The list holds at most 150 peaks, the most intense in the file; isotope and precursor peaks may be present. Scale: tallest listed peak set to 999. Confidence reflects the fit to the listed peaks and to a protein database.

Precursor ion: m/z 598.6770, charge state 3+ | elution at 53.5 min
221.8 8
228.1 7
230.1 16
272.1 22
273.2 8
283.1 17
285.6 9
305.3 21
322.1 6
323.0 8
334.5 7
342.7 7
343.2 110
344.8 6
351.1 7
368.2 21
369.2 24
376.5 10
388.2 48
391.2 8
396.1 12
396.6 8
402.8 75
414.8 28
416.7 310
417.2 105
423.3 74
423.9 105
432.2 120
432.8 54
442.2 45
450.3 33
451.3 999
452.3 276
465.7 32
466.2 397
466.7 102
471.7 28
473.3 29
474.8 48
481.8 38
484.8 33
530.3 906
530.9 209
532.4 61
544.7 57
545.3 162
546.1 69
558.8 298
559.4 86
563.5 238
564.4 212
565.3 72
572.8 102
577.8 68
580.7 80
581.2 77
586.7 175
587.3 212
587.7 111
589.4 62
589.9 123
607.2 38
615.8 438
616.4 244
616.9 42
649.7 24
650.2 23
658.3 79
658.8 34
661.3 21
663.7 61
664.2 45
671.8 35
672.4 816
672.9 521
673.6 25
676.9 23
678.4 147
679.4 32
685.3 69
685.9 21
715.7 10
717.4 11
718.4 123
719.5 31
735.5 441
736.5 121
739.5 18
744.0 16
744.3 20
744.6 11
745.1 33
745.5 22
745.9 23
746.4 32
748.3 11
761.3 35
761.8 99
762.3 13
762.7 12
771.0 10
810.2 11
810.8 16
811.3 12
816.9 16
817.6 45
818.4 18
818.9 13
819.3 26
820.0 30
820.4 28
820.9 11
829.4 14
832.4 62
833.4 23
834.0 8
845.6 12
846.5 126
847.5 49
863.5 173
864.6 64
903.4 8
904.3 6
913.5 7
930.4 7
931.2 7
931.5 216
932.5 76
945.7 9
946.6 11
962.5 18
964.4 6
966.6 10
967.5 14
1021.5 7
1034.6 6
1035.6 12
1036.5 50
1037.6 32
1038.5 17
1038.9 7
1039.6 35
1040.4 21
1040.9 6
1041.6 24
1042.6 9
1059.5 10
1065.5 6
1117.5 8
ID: [+304.2071]-HQDFVQGNIK[+304.2071]
How sure: very high, 99%
Other contenders: n/a
Modifications: a TMTpro tag on the N-terminus and a TMTpro tag on K10; Elemental formula: C68[13C]14H130N18[15N]4O22; Error: +0.6 ppm; Matched intensity: 57%; Bonds covered: 8 of 9; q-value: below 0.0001; Protein: NH(3)-dependent NAD(+) synthetase (nadE, A0A291QJS4); Protein positions: 137-146; Species: Streptomyces formicae; Observed mass: 1793.009 Da
Peak identities: y1 +K[+304.2071] = 451.3, y2 +I = 564.4, y3 +N = 678.4, y4 +G = 735.5, y5 +Q = 863.5, y5(2+) = 432.2, y6(2+) +V = 481.8, y9(2+) +QDF = 676.9, b1 +[+304.2071]-H = 442.2, b3 +QD = 685.3, b3(2+) = 343.2, b4 +F = 832.4, b4(2+) = 416.7, b5 +V = 931.5, b5(2+) = 466.2, b6(2+) +Q = 530.3, b7(2+) +G = 558.8, b8(2+) +N = 615.8, b9(2+) +I = 672.4, y4-NH3 = 718.4, y5-NH3 = 846.5, b6-H2O = 1041.6, y1 isotope = 452.3, y2 isotope = 565.3, y3 isotope = 679.4, y4-NH3 isotope = 719.5, y4 isotope = 736.5, b4 isotope = 833.4, y5-NH3 isotope = 847.5, y5 isotope = 864.6, b5 isotope = 932.5, b6-H2O isotope = 1042.6

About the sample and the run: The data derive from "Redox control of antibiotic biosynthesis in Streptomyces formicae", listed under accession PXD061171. Taxonomy: Streptomyces formicae. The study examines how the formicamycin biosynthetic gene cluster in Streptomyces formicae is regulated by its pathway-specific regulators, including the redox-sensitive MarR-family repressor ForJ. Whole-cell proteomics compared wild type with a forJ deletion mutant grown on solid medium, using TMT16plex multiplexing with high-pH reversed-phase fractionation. Experimental condition: material: whole-cell biomass; medium: SFM agar; time: 5 days growth. The peptides come from proteins digested with trypsin. Measured on Orbitrap Eclipse (CID). MS2 resolution: low (0.5 m/z tolerance).